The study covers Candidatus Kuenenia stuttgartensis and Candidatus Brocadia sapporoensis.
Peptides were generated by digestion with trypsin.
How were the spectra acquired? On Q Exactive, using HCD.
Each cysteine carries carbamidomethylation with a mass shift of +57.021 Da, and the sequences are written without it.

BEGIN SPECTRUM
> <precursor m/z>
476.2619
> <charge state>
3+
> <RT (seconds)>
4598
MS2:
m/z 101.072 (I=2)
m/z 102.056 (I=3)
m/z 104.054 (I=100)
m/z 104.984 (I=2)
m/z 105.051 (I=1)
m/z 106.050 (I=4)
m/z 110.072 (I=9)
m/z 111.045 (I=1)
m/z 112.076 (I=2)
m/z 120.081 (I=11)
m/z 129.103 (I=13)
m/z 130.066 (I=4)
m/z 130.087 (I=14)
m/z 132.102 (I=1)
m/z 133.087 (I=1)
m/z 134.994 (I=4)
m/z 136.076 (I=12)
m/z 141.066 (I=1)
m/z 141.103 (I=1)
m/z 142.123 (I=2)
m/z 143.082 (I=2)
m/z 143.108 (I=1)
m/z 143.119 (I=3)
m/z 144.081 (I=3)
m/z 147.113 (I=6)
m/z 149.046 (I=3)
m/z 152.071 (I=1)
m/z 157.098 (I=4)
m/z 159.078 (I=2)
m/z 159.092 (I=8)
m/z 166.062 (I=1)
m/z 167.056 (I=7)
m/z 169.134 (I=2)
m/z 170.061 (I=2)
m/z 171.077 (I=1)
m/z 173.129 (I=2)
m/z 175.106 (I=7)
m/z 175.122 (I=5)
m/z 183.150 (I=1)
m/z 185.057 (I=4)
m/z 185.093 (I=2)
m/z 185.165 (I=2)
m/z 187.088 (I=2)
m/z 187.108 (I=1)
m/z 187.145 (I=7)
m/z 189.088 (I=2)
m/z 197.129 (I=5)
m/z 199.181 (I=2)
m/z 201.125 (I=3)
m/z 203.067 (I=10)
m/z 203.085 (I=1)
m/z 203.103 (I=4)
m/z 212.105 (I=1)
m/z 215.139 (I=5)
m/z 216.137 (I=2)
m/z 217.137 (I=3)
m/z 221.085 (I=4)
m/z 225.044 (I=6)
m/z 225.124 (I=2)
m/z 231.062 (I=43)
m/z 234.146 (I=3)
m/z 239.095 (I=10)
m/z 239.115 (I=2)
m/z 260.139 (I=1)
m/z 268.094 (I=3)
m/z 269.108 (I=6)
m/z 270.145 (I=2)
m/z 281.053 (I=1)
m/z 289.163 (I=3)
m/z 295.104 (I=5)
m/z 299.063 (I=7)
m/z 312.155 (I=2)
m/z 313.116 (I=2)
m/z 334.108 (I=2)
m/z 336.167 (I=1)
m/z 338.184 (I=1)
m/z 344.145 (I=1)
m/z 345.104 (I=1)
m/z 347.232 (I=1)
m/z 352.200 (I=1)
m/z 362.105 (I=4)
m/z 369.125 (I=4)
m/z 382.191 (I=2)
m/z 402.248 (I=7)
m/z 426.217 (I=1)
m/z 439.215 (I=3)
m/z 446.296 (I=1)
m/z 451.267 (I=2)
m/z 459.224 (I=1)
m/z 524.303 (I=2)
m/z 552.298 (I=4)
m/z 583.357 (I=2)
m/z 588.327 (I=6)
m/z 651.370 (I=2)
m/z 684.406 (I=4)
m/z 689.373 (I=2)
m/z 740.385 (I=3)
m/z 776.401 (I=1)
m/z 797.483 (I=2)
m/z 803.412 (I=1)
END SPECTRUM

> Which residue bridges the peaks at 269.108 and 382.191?
The residue matching the gap of 113.083 is leucine or isoleucine (L/I), residue mass 113.084.

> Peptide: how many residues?
12 residues.

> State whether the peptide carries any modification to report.
No modification to report.

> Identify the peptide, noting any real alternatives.
MHIGIVSTWLNR
Match confidence: confident, 99%

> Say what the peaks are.
- 104.054: M immonium
- 110.072: H immonium
- 159.092: W immonium
- 269.108: b2
- 289.163: y2
- 382.191: b3
- 402.248: y3
- 439.215: b4
- 524.303: a5
- 552.298: b5
- 588.327: y4
- 651.370: b6
- 689.373: y5
- 776.401: y6

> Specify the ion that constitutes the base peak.
m/z 104.054 corresponds to M immonium, i.e. the immonium ion of methionine.

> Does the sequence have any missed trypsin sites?
No, none.

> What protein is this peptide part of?
Similar to glycosyl transferase family 1 (kustb0129, Q1PUG9, Kuenenia stuttgartiensis), residues 27 to 38; the same sequence is also encoded elsewhere (other genes: 1).

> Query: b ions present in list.
b2, b3, b4, b5 and b6.